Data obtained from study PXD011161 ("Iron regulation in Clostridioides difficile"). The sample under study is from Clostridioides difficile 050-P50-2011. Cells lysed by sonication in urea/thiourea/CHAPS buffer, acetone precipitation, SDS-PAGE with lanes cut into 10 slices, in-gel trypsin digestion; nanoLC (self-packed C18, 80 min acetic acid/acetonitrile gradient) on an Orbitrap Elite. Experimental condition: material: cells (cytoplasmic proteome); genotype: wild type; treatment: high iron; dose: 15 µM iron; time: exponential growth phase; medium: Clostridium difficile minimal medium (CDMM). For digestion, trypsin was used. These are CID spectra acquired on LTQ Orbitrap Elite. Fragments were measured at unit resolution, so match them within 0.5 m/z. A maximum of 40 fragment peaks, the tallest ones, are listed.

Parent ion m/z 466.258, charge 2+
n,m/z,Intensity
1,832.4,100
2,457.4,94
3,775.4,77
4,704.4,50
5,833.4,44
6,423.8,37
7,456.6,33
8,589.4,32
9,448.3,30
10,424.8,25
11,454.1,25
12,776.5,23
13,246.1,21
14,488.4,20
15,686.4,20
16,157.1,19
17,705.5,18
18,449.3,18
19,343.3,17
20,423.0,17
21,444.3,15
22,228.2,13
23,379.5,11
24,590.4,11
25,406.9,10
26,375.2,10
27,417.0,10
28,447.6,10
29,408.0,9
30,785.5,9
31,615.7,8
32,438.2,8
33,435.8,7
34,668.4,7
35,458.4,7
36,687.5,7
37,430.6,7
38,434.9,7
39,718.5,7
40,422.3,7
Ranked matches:
#1 VGADTIEVK (confidence 99%)
Calculated monoisotopic mass: 930.5022 Da | Cleavages seen: 8 of 8 | Observed mass: 930.501 Da | Residues the ladder does not order: none
Matched peaks:
y8	832.4
parent-H2O^2	457.4
y7	775.4
y6	704.4
y8+i	833.4
y5	589.4
y7+i	776.5
y2	246.1
y4	488.4
b7	686.4
b2	157.1
y6+i	705.5
b4	343.3
b5	444.3
b3	228.2
y5+i	590.4
y3	375.2
y8^2	417.0
b8	785.5
b7-H2O	668.4
b7+i	687.5